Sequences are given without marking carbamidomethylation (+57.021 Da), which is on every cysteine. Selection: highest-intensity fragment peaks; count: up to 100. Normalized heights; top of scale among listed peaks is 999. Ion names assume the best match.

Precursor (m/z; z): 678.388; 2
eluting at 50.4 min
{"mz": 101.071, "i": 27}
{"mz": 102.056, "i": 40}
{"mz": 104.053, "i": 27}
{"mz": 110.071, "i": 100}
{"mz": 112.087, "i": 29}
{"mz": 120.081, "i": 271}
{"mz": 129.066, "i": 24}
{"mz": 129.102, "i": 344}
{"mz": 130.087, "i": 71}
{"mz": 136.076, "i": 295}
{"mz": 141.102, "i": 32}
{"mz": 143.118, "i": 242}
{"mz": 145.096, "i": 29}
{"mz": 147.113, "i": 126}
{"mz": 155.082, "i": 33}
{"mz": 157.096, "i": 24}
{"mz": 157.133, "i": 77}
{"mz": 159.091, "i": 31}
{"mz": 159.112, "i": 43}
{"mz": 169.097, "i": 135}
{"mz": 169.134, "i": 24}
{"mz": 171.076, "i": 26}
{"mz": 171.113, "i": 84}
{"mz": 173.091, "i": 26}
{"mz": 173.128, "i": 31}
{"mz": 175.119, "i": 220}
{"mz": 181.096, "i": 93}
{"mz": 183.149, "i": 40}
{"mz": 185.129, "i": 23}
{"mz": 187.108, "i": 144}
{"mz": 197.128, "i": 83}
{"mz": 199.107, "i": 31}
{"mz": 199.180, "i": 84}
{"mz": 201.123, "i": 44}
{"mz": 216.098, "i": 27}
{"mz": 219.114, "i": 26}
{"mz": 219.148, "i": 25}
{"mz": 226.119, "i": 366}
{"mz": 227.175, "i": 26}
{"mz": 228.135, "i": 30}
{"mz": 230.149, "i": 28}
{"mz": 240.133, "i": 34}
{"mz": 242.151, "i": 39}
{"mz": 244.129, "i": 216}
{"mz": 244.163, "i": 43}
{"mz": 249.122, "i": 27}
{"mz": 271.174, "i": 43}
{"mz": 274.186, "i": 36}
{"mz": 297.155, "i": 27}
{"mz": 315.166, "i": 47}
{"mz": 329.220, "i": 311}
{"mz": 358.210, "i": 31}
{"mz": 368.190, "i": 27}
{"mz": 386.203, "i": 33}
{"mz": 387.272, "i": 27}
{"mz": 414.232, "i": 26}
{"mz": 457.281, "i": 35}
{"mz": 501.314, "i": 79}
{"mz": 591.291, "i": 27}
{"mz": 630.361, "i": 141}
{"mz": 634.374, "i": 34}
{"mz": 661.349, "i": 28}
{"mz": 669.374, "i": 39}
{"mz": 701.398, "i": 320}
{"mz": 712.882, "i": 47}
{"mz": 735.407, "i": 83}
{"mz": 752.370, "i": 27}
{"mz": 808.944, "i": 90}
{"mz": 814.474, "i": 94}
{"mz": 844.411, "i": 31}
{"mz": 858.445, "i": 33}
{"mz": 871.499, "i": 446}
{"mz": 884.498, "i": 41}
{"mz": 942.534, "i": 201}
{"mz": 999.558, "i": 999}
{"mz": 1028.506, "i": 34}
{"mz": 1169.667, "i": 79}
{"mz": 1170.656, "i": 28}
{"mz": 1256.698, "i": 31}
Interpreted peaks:
mz,ion
175.119,y1 +R
274.186,y2 +V
387.272,y3 +L
501.314,y4 +N
630.361,y5 +E
701.398,y6 +A
814.474,y7 +L
871.499,y8 +G
942.534,y9 +A
999.558,y10 +G
1169.667,y12 +GI
1256.698,y13 +S
187.108,b2 +VS
244.129,b3 +G
414.232,b5 +IG
169.097,b2-H2O
226.119,b3-H2O
159.112,a2
669.374,prec-H2O++
101.071,int GA-CO
129.066,int GA
143.118,int GI-CO
157.133,int LA-CO
171.113,int GI
185.129,int LA
228.135,int NL
242.151,int IGA
315.166,int SGIG
102.056,E immonium
112.087,R-NH3 immonium
Candidate peptides:
* VSGIGAGLAENLVR (99%)
Modifications: none
Calculated monoisotopic mass: 1354.7569 Da
Intensity explained: 58%
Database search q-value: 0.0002
From protein: Transcriptional accessory protein (FRAAL0492, Q0RTD4)
Protein's organism: Frankia alni
Observed mass: 1354.761 Da
Residues the ladder does not order: none

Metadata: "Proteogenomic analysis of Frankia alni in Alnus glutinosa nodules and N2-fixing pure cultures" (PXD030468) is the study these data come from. The sample originates from Frankia alni. Protease for the digest: trypsin. Recorded on Q Exactive HF.